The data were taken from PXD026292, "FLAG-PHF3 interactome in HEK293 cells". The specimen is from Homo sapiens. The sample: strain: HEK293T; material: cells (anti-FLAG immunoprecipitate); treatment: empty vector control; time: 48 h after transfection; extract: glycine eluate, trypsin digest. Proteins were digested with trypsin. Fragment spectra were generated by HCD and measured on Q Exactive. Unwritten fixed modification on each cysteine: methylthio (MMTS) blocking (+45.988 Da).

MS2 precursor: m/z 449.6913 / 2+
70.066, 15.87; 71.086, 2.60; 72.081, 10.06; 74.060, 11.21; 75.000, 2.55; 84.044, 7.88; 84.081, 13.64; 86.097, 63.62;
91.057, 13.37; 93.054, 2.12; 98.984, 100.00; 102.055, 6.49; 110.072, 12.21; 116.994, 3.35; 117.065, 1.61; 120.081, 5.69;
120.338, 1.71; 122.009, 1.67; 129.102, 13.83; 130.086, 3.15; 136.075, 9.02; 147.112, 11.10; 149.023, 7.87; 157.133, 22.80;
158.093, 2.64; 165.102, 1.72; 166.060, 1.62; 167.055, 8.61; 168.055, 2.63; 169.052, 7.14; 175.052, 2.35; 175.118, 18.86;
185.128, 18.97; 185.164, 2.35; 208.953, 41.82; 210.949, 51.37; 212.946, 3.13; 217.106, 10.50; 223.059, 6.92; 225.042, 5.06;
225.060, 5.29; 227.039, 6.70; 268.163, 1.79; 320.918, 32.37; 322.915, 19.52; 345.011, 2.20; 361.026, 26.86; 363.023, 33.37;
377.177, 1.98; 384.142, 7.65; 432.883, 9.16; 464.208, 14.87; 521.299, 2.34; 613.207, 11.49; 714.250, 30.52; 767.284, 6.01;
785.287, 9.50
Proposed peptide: LATCSSDR - very strong
Chemical formula: C33H59N11O14S2
Calculated monoisotopic mass: 897.3684 Da
Precursor error: -0.4 ppm
Share of listed intensity explained: 30%
Bond coverage: 6 of 7
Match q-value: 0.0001
From protein: Protein SEC13 homolog (SEC13, P55735)
Protein positions: 28-35
Measured neutral mass: 897.368 Da
Residues whose order the peaks leave open: S6-D7
Annotation: {"74.060": "immonium T", "86.097": "immonium L/I", "157.133": "a2", "158.093": "y1-NH3", "175.118": "y1", "185.128": "b2", "268.163": "b3-H2O", "377.177": "y3", "384.142": "y7-H2O 2+", "464.208": "y4", "613.207": "y5", "714.250": "y6", "767.284": "y7-H2O", "785.287": "y7"}